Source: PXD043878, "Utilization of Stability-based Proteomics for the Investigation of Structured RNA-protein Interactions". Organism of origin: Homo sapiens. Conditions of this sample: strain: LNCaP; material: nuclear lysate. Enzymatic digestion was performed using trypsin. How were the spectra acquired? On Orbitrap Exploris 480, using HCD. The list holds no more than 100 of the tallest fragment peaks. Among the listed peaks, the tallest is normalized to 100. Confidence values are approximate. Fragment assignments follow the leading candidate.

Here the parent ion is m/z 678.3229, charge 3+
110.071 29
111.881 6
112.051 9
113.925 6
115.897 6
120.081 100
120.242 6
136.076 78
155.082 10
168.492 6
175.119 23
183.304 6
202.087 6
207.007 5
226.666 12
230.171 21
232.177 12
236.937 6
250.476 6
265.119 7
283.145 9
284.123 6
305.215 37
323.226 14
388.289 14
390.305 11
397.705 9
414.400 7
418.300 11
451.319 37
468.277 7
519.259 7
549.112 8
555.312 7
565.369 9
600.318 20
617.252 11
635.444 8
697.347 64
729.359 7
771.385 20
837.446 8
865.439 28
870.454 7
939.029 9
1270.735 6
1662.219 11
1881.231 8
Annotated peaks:
y1	451.32
y2	600.32
y3	729.36
b1	468.28
b3	697.35
b5	865.44
a5	837.45
DPA internal	284.12
Imm-F	120.08
Imm-Y	136.08
whole tag	305.22
Proposed peptides:
1) (+304.21)-YNDPAFYEEC(+45.99)K(+304.21) [99%]
Matched intensity: 52% | Source protein: COX assembly mitochondrial protein homolog (CMC1, Q7Z7K0) | Protein positions: 68-78 | Species: Homo sapiens | Precursor neutral mass: 2031.947 Da | Termini: one end was not made by the enzyme